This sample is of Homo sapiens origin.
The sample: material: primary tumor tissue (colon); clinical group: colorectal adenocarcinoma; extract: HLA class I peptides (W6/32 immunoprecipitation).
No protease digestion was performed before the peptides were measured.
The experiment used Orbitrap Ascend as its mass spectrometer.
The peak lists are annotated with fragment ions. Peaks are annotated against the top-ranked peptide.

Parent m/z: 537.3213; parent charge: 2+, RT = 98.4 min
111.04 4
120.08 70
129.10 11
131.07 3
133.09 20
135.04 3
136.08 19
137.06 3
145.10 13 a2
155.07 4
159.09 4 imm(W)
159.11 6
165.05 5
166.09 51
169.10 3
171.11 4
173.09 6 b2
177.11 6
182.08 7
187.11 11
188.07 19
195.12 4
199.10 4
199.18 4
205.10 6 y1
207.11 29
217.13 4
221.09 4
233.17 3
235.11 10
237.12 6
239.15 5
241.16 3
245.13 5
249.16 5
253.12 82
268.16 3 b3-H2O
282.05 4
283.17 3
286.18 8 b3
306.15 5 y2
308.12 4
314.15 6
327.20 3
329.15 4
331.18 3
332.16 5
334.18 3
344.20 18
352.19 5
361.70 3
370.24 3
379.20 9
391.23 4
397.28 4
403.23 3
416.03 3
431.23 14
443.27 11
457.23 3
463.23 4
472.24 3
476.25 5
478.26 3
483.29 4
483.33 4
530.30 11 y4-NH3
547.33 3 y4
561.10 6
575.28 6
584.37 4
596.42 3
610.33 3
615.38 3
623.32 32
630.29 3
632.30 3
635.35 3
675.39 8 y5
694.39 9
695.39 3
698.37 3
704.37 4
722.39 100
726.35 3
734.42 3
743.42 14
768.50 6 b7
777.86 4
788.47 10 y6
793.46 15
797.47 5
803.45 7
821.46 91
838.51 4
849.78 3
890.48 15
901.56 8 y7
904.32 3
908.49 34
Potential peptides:
1) TALLQKLTW, 0.90
PTMs: none | Elemental formula: C51H84N12O13 | Intensity explained: 9% | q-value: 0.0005 | From protein: Protein ZNRD2 (ZNRD2, O60232) | Species: Homo sapiens | Neutral mass: 1072.628 Da | Residues whose order the peaks leave open: T1-A2, K6-L7
Probably co-isolated: KYSPFVVSF (2+, m/z 537.29): y1 166.09, y2 253.12, y3 352.19, b3 379.20, b4 476.25, b5 623.32, b6 722.39, b7 821.46, b8 908.49